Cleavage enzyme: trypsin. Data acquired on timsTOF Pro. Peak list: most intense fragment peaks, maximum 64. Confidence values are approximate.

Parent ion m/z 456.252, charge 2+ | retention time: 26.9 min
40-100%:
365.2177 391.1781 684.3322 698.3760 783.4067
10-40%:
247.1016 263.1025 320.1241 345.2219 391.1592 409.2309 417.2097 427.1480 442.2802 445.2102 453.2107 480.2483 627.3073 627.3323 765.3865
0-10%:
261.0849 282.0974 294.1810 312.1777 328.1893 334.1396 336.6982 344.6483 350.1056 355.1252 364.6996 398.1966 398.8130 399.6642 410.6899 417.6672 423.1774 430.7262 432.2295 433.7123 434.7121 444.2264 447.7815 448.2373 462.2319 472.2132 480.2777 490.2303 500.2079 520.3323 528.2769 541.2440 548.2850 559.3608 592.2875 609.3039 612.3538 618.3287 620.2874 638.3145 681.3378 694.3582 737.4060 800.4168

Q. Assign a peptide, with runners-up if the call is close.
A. KVGFDAFK
ID confidence: 0.99

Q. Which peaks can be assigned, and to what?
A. 294.1810: y2 | 320.1241: internal GFD | 334.1396: internal FDA | 365.2177: y3 | 391.1592: internal GFDA | 462.2319: y4-H2O | 480.2483: y4 | 609.3039: y5-H2O | 618.3287: b6 | 627.3073: y5 | 684.3322: y6 | 765.3865: b7 | 783.4067: y7

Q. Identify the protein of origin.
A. TonB-dependent receptor (CCNA_03096, A0A0H3CC95), residues 228 to 235.

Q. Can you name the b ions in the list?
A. b6 and b7.

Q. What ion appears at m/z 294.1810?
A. m/z 294.1810 is labelled y2, which refers to the last 2 residues (FK), charge 1+.

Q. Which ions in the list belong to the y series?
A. y2, y3, y4, y5, y6 and y7.